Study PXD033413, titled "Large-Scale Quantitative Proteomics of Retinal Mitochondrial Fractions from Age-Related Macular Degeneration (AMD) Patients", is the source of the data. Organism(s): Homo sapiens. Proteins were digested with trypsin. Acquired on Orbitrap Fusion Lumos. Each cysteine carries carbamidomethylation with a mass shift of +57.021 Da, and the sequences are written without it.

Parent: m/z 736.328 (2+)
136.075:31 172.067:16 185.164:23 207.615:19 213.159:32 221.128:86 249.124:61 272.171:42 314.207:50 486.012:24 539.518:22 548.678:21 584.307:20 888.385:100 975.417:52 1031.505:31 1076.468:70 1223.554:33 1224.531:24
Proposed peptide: TFFTSPCTEEPR - 90%
Mods: only the fixed ones; Chemical formula: C64H94N16O22S; Monoisotopic mass: 1470.6449 Da; Cleavages seen: 5 of 11; From protein: Palmitoyltransferase ZDHHC6 (ZDHHC6, Q9H6R6); Location: 337-348; Stretches of unproven order: T1-F2, P6-E10, P11-R12
Assigned peaks: 888.385 y7, 221.128 a2, 1076.468 y9, 249.124 b2, 975.417 y8, 272.171 y2